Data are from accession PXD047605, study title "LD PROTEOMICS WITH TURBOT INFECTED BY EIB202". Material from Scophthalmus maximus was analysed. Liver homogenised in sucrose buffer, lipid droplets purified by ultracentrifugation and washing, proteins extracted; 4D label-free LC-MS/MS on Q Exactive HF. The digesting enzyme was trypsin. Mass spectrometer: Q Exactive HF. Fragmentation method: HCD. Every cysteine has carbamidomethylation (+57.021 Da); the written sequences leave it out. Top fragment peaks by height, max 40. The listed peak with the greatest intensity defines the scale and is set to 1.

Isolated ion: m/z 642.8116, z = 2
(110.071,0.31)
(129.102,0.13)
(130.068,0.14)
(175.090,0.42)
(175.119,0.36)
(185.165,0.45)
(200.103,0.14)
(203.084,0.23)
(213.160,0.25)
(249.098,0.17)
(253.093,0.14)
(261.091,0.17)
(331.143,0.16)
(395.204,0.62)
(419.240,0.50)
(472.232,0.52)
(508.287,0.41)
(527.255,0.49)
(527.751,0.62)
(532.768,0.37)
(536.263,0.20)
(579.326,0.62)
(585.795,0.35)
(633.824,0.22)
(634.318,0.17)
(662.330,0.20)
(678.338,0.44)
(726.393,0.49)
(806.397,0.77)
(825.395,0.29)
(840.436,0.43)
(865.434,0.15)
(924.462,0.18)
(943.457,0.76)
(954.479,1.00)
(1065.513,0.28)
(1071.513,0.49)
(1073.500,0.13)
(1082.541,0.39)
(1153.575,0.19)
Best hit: MAQNNFALGYR (almost certain, 99%)
Chemical formula: C56H85N17O16S; Monoisotopic mass: 1283.6081 Da; Matched intensity: 39%; Bonds covered: 9 of 10; Order taken from the database: G9-Y10
Ion assignments:
| m/z | ion |
|---|---|
| 954.479 | y8 |
| 579.326 | y5 |
| 395.204 | y3 |
| 726.393 | y6 |
| 840.436 | y7 |
| 175.090 | a2 |
| 508.287 | y4 |
| 1082.541 | y9 |
| 175.119 | y1 |
| 1065.513 | y9-NH3 |
| 203.084 | b2 |
| 1153.575 | y10 |
| 331.143 | b3 |